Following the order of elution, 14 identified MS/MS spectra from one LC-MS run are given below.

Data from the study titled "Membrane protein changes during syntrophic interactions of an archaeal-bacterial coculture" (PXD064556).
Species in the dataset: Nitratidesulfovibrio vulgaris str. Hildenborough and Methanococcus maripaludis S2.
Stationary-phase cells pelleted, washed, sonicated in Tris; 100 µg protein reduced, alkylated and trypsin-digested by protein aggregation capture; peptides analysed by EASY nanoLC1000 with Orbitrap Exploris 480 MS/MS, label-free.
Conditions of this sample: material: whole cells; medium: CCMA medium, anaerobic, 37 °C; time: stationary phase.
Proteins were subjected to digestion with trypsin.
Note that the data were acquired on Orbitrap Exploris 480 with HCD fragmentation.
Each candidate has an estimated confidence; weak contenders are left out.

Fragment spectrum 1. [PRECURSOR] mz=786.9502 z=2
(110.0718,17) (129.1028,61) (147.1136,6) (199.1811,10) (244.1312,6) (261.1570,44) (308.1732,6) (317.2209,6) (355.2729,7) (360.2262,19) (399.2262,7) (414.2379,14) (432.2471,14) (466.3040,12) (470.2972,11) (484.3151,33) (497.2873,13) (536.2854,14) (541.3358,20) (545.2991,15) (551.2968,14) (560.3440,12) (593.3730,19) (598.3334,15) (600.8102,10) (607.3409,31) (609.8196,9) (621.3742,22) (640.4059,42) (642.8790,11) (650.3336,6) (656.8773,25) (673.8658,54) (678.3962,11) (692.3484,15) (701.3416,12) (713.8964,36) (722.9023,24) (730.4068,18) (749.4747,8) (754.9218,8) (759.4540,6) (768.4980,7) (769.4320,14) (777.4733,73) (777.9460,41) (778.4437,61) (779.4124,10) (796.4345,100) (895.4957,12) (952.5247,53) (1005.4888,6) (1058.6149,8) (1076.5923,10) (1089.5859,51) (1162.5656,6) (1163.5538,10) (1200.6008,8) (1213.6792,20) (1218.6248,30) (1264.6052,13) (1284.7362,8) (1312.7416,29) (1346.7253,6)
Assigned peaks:
* 147.11 = y1 +K
* 261.16 = y2 +N
* 360.23 = y3 +V
* 497.29 = y4 +H
* 598.33 = y5 +T
* 796.43 = y7 +PT
* 895.50 = y8 +V
* 952.52 = y9 +G
* 1089.59 = y10 +H
* 545.30 = y10++
* 1218.62 = y11 +E
* 609.82 = y11++
* 1346.73 = y12 +K
* 673.87 = y12++
* 730.41 = y13++ +L
* 355.27 = b3 +LLK
* 484.32 = b4 +E
* 621.37 = b5 +H
* 678.40 = b6 +G
* 1213.68 = b11
* 607.34 = b11++
* 1312.74 = b12 +V
* 656.88 = b12++
* 713.90 = b13++ +N
* 129.10 = y1-H2O
* 244.13 = y2-NH3
* 779.41 = y7-NH3
* 536.29 = y10-H2O++
* 600.81 = y11-H2O++
* 466.30 = b4-H2O
* 759.45 = b7-H2O
* 199.18 = a2
* 777.95 = precursor-H2O++
* 778.44 = precursor-NH3++
* 399.23 = int. VPTT
* 650.33 = int. PTTHVN
* 110.07 = imm H
Shortlist:
* LLKEHGVPTTHVNK, probability 0.99
Precursor neutral mass: 1571.886 Da

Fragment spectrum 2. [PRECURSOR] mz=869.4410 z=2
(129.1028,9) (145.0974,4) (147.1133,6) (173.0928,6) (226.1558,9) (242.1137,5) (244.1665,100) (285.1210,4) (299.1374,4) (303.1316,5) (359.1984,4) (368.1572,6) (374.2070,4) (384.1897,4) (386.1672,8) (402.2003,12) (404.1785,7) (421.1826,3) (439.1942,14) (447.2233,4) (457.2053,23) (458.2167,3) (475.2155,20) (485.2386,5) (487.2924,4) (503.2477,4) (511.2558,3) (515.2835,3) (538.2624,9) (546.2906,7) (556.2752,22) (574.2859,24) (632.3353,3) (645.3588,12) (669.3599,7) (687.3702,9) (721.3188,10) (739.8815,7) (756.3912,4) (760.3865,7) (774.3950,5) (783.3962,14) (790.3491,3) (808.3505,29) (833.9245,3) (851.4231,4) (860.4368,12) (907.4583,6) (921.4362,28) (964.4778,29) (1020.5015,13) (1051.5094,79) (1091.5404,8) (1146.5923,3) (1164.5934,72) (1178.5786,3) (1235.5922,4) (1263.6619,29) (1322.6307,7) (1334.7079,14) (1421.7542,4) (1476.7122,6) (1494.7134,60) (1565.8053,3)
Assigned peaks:
* 147.11 = y1 +K
* 244.17 = y2 +P
* 487.29 = y4 +KD
* 645.36 = y6 +AS
* 760.39 = y7 +D
* 907.46 = y8 +F
* 964.48 = y9 +G
* 1051.51 = y10 +S
* 1164.59 = y11 +I
* 1263.66 = y12 +V
* 632.34 = y12++
* 1334.71 = y13 +A
* 739.88 = y15++ +GS
* 783.40 = y16++ +S
* 833.92 = y17++ +T
* 173.09 = b2 +AT
* 404.18 = b5 +SGS
* 475.22 = b6 +A
* 574.29 = b7 +V
* 687.37 = b8 +I
* 774.40 = b9 +S
* 1494.71 = b16
* 129.10 = y1-H2O
* 226.16 = y2-H2O
* 1146.59 = y11-H2O
* 242.11 = b3-H2O
* 299.14 = b4-H2O
* 386.17 = b5-H2O
* 457.21 = b6-H2O
* 556.28 = b7-H2O
* 669.36 = b8-H2O
* 756.39 = b9-H2O
* 1476.71 = b16-H2O
* 145.10 = a2
* 447.22 = a6
* 546.29 = a7
* 860.44 = precursor-H2O++
* 303.13 = int. SGSA
* 402.20 = int. DASK
Shortlist:
* ATSGSAVISGFDASKDPK, probability 0.99
Precursor neutral mass: 1736.867 Da

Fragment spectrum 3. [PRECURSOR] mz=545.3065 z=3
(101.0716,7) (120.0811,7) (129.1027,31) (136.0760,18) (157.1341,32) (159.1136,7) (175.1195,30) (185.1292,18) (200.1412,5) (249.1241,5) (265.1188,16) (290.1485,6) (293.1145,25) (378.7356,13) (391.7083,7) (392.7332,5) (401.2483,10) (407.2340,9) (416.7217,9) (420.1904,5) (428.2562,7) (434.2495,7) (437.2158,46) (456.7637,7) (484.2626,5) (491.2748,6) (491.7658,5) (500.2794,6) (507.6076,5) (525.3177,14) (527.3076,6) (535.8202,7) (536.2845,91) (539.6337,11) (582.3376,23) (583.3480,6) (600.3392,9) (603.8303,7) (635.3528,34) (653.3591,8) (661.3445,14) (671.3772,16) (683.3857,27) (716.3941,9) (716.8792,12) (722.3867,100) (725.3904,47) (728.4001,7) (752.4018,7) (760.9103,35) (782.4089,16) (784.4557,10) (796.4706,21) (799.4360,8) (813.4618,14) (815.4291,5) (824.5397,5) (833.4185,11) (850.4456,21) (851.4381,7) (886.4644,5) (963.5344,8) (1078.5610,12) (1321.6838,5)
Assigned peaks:
* 175.12 = y1 +R
* 290.15 = y2 +D
* 437.22 = y3 +F
* 536.28 = y4 +V
* 635.35 = y5 +V
* 722.39 = y6 +S
* 850.45 = y7 +Q
* 963.53 = y8 +I
* 1078.56 = y9 +D
* 603.83 = y10++ +K
* 1321.68 = y11 +D
* 661.34 = y11++
* 725.39 = y12++ +K
* 760.91 = y13++ +A
* 507.61 = y13+++
* 185.13 = b2 +LA
* 428.26 = b4 +KD
* 671.38 = b6 +KD
* 784.46 = b7 +I
* 392.73 = b7++
* 456.76 = b8++ +Q
* 500.28 = b9++ +S
* 420.19 = y3-NH3
* 833.42 = y7-NH3
* 416.72 = y7-H2O++
* 716.88 = y12-NH3++
* 752.40 = y13-NH3++
* 653.36 = b6-H2O
* 491.27 = b9-H2O++
* 491.77 = b9-NH3++
* 157.13 = a2
* 539.63 = precursor-NH3+++
* 200.14 = int. AK
* 101.07 = imm Q
* 120.08 = imm F
Shortlist:
* LAKDKDIQSVVFDR, probability 0.99
Precursor neutral mass: 1632.898 Da
Probable second peptide in the scan: YELTGPPVGR (2+), giving b2 293.11, y5 525.32, y6 582.34, y7 683.39, y8 796.47

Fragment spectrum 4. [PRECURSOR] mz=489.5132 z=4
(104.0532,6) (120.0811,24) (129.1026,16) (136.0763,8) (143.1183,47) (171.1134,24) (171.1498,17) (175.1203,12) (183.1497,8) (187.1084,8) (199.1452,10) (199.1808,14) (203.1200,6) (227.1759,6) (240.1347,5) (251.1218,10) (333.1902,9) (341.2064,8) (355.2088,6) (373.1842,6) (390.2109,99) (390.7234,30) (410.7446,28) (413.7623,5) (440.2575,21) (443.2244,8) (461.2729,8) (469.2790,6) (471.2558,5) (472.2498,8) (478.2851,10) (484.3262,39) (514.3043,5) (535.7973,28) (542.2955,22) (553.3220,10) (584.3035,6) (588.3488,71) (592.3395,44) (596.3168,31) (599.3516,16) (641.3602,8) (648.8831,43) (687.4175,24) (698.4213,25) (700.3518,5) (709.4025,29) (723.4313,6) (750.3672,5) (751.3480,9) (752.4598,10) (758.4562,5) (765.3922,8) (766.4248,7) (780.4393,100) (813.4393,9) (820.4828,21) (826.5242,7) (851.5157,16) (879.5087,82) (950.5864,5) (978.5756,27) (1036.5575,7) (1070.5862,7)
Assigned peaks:
* 175.12 = y1 +R
* 553.32 = y4 +HQL
* 723.43 = y6 +GI
* 820.48 = y7 +P
* 410.74 = y7++
* 461.27 = y8++ +T
* 1036.56 = y9 +D
* 584.30 = y10++ +M
* 443.22 = b4
* 542.30 = b5 +V
* 641.36 = b6 +V
* 514.30 = a5
* 104.05 = imm M
* 120.08 = imm F
Shortlist:
* KDAQVVFMDTPGIHQLR, probability 0.90
Precursor neutral mass: 1954.024 Da
Probable second peptide in the scan: GIRPGDIAVVVGTGR (3+), giving b2 171.11, y3 333.19, y4 390.21, y6 588.35, b6 596.32, y7 687.42, b7 709.40, y8 758.46, b8 780.44, b9 879.51, b10 978.58

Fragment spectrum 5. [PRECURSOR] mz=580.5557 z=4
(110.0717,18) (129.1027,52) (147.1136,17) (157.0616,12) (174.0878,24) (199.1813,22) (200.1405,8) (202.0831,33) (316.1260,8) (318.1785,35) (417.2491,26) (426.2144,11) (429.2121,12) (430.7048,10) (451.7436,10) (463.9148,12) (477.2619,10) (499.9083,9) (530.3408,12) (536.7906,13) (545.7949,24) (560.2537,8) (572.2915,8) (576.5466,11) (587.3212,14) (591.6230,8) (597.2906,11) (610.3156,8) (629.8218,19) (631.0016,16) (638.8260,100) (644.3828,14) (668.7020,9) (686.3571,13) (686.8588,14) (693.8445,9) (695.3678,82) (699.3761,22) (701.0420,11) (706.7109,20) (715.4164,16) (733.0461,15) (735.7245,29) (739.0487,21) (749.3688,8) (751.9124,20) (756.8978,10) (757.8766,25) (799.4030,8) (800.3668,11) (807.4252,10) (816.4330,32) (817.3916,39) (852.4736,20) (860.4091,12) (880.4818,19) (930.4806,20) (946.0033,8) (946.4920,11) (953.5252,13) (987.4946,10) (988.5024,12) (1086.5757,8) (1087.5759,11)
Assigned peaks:
* 147.11 = y1 +K
* 318.18 = y3 +GN
* 417.25 = y4 +V
* 644.38 = y6 +NI
* 715.42 = y7 +A
* 852.47 = y8 +H
* 953.53 = y9 +T
* 477.26 = y9++
* 545.79 = y10++ +H
* 610.32 = y11++ +E
* 638.83 = y12++ +G
* 695.37 = y13++ +L
* 463.91 = y13+++
* 751.91 = y14++ +I
* 816.43 = y15++ +E
* 880.48 = y16++ +K
* 587.32 = y16+++
* 946.00 = y17++ +M
* 631.00 = y17+++
* 668.70 = y18+++ +L
* 706.71 = y19+++ +N
* 735.72 = y20+++ +S
* 202.08 = b2 +NS
* 316.13 = b3 +N
* 429.21 = b4 +L
* 560.25 = b5 +M
* 817.39 = b7 +KE
* 930.48 = b8 +I
* 597.29 = b16+++
* 129.10 = y1-H2O
* 536.79 = y10-H2O++
* 629.82 = y12-H2O++
* 686.36 = y13-H2O++
* 686.86 = y13-NH3++
* 807.43 = y15-H2O++
* 800.37 = b7-NH3
* 174.09 = a2
* 110.07 = imm H
Shortlist:
* NSNLMKEILGEHTHANIVGNK, probability 0.99
Precursor neutral mass: 2318.194 Da

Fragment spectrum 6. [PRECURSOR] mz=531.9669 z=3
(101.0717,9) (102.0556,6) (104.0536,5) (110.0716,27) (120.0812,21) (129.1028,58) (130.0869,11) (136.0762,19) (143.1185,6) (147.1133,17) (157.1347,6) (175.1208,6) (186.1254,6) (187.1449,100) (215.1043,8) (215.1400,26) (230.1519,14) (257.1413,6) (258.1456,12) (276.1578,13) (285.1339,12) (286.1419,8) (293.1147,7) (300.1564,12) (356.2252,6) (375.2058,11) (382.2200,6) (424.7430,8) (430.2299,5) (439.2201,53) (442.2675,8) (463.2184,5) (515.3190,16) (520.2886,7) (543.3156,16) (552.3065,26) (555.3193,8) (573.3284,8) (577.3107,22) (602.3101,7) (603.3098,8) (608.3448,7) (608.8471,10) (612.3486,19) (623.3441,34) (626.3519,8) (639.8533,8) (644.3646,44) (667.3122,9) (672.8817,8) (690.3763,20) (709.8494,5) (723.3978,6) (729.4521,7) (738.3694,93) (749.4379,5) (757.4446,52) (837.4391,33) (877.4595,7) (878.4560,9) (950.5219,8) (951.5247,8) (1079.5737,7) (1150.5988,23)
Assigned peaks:
* 147.11 = y1 +K
* 276.16 = y2 +E
* 439.22 = y3 +Y
* 552.31 = y4 +I
* 623.34 = y5 +A
* 738.37 = y6 +D
* 837.44 = y7 +V
* 950.52 = y8 +I
* 1079.57 = y9 +E
* 1150.60 = y10 +A
* 639.85 = y11++ +K
* 690.38 = y12++ +T
* 215.14 = b2 +TL
* 515.32 = b5 +TKA
* 644.36 = b6 +E
* 757.44 = b7 +I
* 129.10 = y1-H2O
* 130.09 = y1-NH3
* 258.15 = y2-H2O
* 626.35 = b6-H2O
* 187.14 = a2
* 729.45 = a7
* 215.10 = int. VD
* 230.15 = int. TK
* 286.14 = int. VDA
* 293.11 = int. YE
* 300.16 = int. DAI
* 430.23 = int. TKAE
* 442.27 = int. KAEI
* 463.22 = int. DAIY
* 102.06 = imm E
* 136.08 = imm Y
* 951.52 = y8 13C
Shortlist:
* TLTKAEIVDAIYEK, probability 0.99
Precursor neutral mass: 1592.879 Da

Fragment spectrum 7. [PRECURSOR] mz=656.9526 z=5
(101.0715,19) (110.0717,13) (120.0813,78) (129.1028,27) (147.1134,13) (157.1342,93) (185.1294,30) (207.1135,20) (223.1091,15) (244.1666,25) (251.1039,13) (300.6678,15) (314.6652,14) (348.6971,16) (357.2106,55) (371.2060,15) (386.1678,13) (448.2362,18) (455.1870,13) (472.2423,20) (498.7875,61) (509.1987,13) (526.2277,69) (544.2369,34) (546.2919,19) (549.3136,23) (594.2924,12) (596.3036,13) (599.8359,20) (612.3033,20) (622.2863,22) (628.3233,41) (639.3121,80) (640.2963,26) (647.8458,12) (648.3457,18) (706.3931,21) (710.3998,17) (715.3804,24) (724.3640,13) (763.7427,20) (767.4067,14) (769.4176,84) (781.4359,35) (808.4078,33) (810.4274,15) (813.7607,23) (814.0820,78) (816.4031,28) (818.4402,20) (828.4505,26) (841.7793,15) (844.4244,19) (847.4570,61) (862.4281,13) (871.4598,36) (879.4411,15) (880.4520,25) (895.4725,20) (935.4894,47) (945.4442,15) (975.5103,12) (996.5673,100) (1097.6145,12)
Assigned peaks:
* 147.11 = y1 +K
* 244.17 = y2 +P
* 996.57 = y8
* 498.79 = y8++
* 1097.61 = y9 +T
* 549.31 = y9++
* 599.84 = y10++ +T
* 706.39 = y12++ +VN
* 769.42 = y20+++
* 847.46 = y22+++ +SF
* 628.32 = b5
* 314.67 = b5++
* 371.21 = b6++ +I
* 975.51 = b8 +SF
* 871.46 = b15++
* 935.49 = b16++ +Q
* 129.10 = y1-H2O
* 647.85 = y11-H2O++
* 648.35 = y11-NH3++
* 810.43 = b7-H2O
* 157.13 = int. AL-CO
* 185.13 = int. AL
* 101.07 = imm Q
* 110.07 = imm H
* 120.08 = imm F
Shortlist:
* KHSQFISFPIRVDGEQVNTTPALWREPK, probability 0.90
Precursor neutral mass: 3279.727 Da

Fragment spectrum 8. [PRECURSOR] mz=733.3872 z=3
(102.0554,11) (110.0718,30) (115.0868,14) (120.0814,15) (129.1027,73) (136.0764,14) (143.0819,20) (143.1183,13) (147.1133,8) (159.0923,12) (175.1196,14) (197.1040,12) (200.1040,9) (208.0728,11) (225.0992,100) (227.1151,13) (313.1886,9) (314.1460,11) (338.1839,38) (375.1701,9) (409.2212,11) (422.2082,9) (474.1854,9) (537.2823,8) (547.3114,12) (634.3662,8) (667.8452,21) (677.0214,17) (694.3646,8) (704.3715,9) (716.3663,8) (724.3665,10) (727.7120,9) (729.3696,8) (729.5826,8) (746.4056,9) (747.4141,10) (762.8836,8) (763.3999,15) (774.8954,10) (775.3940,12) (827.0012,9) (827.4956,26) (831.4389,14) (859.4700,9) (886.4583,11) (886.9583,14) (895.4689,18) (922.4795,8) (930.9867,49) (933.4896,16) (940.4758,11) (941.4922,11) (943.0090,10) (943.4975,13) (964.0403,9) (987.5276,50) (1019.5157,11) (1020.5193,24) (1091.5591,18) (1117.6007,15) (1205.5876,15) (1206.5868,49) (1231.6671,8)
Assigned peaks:
* 227.12 = y2 +HA
* 314.15 = y3 +S
* 774.90 = y14++
* 831.44 = y15++ +L
* 895.47 = y16++ +Q
* 930.99 = y17++ +A
* 987.53 = y18++ +L
* 225.10 = b2 +SH
* 338.18 = b3 +L
* 409.22 = b4 +A
* 537.28 = b5 +Q
* 943.01 = b17++
* 886.46 = y16-H2O++
* 886.96 = y16-NH3++
* 922.48 = y17-NH3++
* 704.37 = b7-NH3
* 197.10 = a2
* 727.71 = precursor-NH3+++
* 313.19 = int. LAQ
* 102.06 = imm E
* 110.07 = imm H
* 775.39 = y14++ 13C
Shortlist:
* SHLAQLATLLDRHLEGESHA, probability 0.90
Precursor neutral mass: 2197.140 Da
Probable second peptide in the scan: MKDASWEEILSR (2+), giving y1 175.12, b3 375.17, y6 746.41, y8 1019.52, y10 1205.59

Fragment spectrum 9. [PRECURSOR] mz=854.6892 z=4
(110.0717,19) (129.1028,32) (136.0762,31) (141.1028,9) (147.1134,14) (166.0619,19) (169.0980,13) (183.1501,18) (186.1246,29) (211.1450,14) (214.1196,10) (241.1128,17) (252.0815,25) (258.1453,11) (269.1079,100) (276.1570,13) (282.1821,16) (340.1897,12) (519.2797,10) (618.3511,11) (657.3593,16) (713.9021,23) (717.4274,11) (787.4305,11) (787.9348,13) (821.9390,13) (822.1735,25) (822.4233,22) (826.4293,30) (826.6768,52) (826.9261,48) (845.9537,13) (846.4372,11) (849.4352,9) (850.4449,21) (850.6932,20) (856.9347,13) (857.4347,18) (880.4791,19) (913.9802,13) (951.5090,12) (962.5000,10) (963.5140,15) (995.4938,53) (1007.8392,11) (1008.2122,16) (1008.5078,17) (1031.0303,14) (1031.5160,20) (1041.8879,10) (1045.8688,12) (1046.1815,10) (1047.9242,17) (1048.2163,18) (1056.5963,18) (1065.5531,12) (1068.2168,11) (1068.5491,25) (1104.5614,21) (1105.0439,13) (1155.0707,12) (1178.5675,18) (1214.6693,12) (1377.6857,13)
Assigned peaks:
* 147.11 = y1 +K
* 276.16 = y2 +E
* 1178.57 = y10
* 995.49 = y18++
* 1155.07 = y21++ +TFA
* 1007.84 = y28+++
* 826.43 = y31++++ +PAL
* 211.15 = b2 +IP
* 282.18 = b3 +A
* 713.90 = b14++
* 913.98 = b18++
* 963.51 = b19++ +V
* 129.10 = y1-H2O
* 258.15 = y2-H2O
* 183.15 = a2
* 850.44 = precursor-NH3++++
* 110.07 = imm H
* 136.08 = imm Y
* 826.68 = y31++++ 13C
* 826.93 = y31++++ 13C2
* 850.69 = precursor-NH3++++ 13C
Shortlist:
* IPALGYKGGLHTFAPSSEVIAQGPWDRAGYEK, probability 0.90
Precursor neutral mass: 3414.728 Da

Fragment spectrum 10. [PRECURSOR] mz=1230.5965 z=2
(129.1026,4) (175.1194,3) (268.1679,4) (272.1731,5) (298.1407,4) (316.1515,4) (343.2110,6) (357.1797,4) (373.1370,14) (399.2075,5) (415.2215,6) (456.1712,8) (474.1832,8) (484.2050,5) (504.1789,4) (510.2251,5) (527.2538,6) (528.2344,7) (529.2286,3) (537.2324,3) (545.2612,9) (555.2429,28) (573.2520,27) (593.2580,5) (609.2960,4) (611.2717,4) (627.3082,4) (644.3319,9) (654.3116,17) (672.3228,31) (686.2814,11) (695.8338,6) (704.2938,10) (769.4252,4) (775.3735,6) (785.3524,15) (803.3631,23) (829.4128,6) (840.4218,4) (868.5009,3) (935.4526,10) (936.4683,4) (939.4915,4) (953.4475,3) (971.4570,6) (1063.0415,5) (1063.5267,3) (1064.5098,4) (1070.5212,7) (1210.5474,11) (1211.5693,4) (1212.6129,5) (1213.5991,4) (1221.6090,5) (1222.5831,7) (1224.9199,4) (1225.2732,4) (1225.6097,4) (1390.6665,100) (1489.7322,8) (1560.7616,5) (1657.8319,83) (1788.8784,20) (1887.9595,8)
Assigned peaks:
* 175.12 = y1 +R
* 272.17 = y2 +P
* 343.21 = y3 +A
* 935.45 = y9
* 1064.51 = y10 +E
* 1222.58 = y12 +SA
* 1390.67 = y14 +PA
* 695.83 = y14++
* 1489.73 = y15 +V
* 1560.76 = y16 +A
* 1657.83 = y17 +P
* 829.41 = y17++
* 1788.88 = y18 +M
* 1887.96 = y19 +V
* 373.14 = b4
* 474.18 = b5 +T
* 573.25 = b6 +V
* 672.32 = b7 +V
* 803.36 = b8 +M
* 971.46 = b10 +PA
* 1070.52 = b11 +V
* 456.17 = b5-H2O
* 555.24 = b6-H2O
* 654.31 = b7-H2O
* 785.35 = b8-H2O
* 953.45 = b10-H2O
* 545.26 = a6
* 644.33 = a7
* 775.37 = a8
* 268.17 = int. PAV
* 298.14 = int. EAP
* 316.15 = int. DTV
* 399.21 = int. VMPA
* 415.22 = int. DTVV
Shortlist:
* AGEDTVVMPAVPASAEGTGFTEAPR, probability 0.99
Precursor neutral mass: 2459.178 Da

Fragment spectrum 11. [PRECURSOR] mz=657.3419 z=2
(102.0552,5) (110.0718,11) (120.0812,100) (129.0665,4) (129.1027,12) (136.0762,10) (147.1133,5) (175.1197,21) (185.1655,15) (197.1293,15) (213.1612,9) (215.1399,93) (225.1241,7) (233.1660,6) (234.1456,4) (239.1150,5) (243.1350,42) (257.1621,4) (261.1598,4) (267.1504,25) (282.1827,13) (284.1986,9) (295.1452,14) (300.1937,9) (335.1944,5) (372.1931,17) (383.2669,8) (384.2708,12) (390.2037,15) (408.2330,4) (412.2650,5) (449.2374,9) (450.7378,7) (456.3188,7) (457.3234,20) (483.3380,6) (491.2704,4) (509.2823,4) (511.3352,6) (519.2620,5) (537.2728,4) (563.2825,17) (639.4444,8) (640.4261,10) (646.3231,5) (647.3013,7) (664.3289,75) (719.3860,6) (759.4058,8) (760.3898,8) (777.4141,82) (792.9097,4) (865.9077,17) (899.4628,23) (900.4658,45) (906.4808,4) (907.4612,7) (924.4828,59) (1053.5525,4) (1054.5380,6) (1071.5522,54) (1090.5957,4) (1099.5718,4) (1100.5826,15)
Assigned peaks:
* 147.11 = y1 +K
* 234.15 = y2 +S
* 335.19 = y3 +T
* 449.24 = y4 +N
* 563.28 = y5 +N
* 664.33 = y6 +T
* 777.41 = y7 +L
* 924.48 = y8 +F
* 1071.55 = y9 +F
* 243.14 = b2 +EI
* 390.20 = b3 +F
* 537.27 = b4 +F
* 129.10 = y1-H2O
* 646.32 = y6-H2O
* 647.30 = y6-NH3
* 759.41 = y7-H2O
* 760.39 = y7-NH3
* 907.46 = y8-NH3
* 225.12 = b2-H2O
* 372.19 = b3-H2O
* 519.26 = b4-H2O
* 102.06 = a1
* 215.14 = a2
* 233.17 = int. IF-CO
* 261.16 = int. IF
* 267.15 = int. FF-CO
* 295.15 = int. FF
* 408.23 = int. IFF
* 120.08 = imm F
Shortlist:
* EIFFLTNNTSK, probability 0.99
Precursor neutral mass: 1312.669 Da

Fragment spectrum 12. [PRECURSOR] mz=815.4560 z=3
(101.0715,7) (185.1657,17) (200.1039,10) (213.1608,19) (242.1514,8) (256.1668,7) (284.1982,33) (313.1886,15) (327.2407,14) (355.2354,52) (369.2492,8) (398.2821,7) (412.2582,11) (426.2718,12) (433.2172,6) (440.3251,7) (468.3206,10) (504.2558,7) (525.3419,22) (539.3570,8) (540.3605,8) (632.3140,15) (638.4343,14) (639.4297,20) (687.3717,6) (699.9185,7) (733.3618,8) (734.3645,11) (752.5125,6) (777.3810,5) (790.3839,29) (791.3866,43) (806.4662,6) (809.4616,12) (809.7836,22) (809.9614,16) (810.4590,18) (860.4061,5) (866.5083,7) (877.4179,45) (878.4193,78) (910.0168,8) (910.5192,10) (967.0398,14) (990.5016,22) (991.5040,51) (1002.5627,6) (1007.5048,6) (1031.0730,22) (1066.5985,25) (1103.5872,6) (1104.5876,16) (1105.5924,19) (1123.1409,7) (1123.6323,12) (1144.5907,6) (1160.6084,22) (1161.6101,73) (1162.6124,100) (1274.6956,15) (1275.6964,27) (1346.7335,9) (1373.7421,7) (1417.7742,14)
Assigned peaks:
* 699.92 = y13++
* 809.96 = y15++ +GY
* 866.51 = y16++ +I
* 910.02 = y17++ +S
* 967.04 = y18++ +N
* 1002.56 = y19++ +A
* 1031.07 = y20++ +G
* 1066.60 = y21++ +A
* 1123.14 = y22++ +I
* 200.10 = b2 +QA
* 313.19 = b3 +I
* 101.07 = a1
* 809.46 = precursor-H2O+++
* 809.78 = precursor-NH3+++
* 810.46 = y15++ 13C
* 910.52 = y17++ 13C
Shortlist:
* QAIAGANSIGYPVVVRPSYVLGGR, probability 0.90
Precursor neutral mass: 2443.346 Da
Probable second peptide in the scan: IVAAIGLLSGTGAANSGR (2+), giving b2 213.16, b3 284.20, b4 355.24, y4 433.22, b5 468.32, y5 504.26, b6 525.34, y7 632.31, y8 733.36, y9 790.38, y10 877.42, y11 990.50, y12 1103.59, y13 1160.61

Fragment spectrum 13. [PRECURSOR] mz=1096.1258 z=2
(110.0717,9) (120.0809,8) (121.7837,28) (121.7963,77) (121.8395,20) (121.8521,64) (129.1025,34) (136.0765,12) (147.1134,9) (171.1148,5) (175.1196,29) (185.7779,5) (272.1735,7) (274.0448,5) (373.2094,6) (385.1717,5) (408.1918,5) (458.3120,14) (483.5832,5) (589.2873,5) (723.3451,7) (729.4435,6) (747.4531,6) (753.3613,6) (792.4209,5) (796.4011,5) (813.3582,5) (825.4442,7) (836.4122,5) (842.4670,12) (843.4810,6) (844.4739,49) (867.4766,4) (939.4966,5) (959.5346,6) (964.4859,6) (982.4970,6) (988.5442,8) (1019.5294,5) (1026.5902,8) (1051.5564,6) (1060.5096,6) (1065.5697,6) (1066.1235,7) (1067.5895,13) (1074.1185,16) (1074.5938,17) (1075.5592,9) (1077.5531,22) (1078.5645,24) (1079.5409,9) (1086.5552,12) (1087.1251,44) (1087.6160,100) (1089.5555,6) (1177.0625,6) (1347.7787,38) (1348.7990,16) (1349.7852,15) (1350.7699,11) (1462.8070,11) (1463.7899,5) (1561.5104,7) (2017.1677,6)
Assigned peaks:
* 175.12 = y1 +R
* 458.31 = y4 +LAV
* 842.47 = y8
* 1026.59 = y10 +AL
* 1347.78 = y13 +HLA
* 1462.81 = y14 +D
* 729.44 = b7
* 844.47 = b8 +D
* 1349.79 = b13
* 867.48 = b17++
* 959.53 = b19++ +LA
* 825.44 = y8-NH3
* 964.49 = b9-NH3
* 1087.13 = precursor-H2O++
* 1087.62 = precursor-NH3++
* 385.17 = int. PGTE
* 110.07 = imm H
* 120.08 = imm F
Shortlist:
* AAFVALRDHLAALPGTELAVR, probability 0.90
Precursor neutral mass: 2190.237 Da

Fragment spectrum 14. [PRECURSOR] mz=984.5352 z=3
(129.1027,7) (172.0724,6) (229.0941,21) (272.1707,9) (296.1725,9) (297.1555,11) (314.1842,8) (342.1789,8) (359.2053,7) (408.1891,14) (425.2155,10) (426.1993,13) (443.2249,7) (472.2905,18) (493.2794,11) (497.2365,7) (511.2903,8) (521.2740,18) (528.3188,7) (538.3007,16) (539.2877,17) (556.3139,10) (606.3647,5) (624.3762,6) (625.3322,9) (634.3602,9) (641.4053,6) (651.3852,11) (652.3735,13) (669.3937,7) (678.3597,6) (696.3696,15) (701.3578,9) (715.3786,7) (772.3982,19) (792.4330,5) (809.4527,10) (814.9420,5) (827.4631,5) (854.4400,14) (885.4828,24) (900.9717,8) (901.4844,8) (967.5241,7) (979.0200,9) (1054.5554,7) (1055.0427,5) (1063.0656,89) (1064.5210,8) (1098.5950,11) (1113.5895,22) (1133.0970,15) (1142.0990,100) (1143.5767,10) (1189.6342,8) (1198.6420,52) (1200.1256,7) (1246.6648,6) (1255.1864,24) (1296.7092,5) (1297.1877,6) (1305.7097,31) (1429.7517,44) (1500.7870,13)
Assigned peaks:
* 272.17 = y2 +PR
* 359.21 = y3 +S
* 472.29 = y4 +L
* 701.36 = y6 +ND
* 772.40 = y7 +A
* 885.48 = y8 +L
* 1098.60 = y10 +NV
* 1429.75 = y13 +PSF
* 715.38 = y13++
* 1500.79 = y14 +A
* 814.94 = y15++ +K
* 900.97 = y17++ +GD
* 979.02 = y19++ +GV
* 1063.07 = y21++ +PA
* 1113.59 = y22++ +T
* 1142.10 = y23++ +G
* 1198.64 = y24++ +L
* 1255.19 = y25++ +L
* 1305.71 = y26++ +T
* 172.07 = b2 +GN
* 229.09 = b3 +G
* 342.18 = b4 +L
* 443.22 = b5 +T
* 556.31 = b6 +L
* 669.39 = b7 +L
* 827.46 = b9 +GT
* 1297.19 = b27++
* 967.52 = y9-NH3
* 1054.56 = y21-NH3++
* 1133.10 = y23-H2O++
* 1189.63 = y24-H2O++
* 1246.66 = y25-NH3++
* 1296.71 = y26-H2O++
* 425.22 = b5-H2O
* 426.20 = b5-NH3
* 538.30 = b6-H2O
* 539.29 = b6-NH3
* 651.39 = b7-H2O
* 652.37 = b7-NH3
* 809.45 = b9-H2O
* 314.18 = a4
* 528.32 = a6
* 641.41 = a7
* 497.24 = int. PAGVGD
Shortlist:
* GNGLTLLGTPAGVGDKAPSFNVLANDLSPR, probability 0.99
Precursor neutral mass: 2950.584 Da